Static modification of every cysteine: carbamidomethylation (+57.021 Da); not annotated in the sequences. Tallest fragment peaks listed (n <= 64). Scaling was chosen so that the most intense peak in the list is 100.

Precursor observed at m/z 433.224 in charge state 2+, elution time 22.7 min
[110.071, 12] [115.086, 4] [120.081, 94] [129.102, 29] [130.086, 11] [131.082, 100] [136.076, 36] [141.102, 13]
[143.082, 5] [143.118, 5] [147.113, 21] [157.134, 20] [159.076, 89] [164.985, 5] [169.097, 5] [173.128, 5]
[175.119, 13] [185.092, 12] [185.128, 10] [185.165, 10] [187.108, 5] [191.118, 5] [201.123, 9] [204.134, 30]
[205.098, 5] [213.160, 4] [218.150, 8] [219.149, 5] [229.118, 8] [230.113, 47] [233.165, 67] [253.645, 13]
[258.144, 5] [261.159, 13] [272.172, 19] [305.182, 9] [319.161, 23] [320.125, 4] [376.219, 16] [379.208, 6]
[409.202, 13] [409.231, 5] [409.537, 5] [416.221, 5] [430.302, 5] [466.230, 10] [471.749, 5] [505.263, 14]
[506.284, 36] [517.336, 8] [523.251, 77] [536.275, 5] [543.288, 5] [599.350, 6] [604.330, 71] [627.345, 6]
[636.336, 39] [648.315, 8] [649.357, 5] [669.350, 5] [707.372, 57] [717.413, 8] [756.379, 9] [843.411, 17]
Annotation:
115.086  internal AA-CO
120.081  imm F
129.102  y1-H2O
130.086  y1-NH3
131.082  a2
143.082  internal AA
147.113  y1
157.134  internal AL-CO
159.076  b2
185.128  internal AL
187.108  y2-NH3
204.134  y2
205.098  internal GF
230.113  b3
319.161  y3
320.125  internal GFD
466.230  y4
523.251  y5
636.336  y6
707.372  y7
Proposed peptide: SAALGFDGK
Posterior probability: 99%
Could also be: n/a
Mods: none; Intensity explained: 55%; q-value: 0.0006; From protein: CoA ester lyase (C0Q91_03440, A0A126XX24); Protein positions: 228-236; Measured neutral mass: 864.433 Da; Residues the ladder does not order: S1-A2

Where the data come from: The digesting enzyme was trypsin. These are HCD spectra acquired on Orbitrap Exploris 480.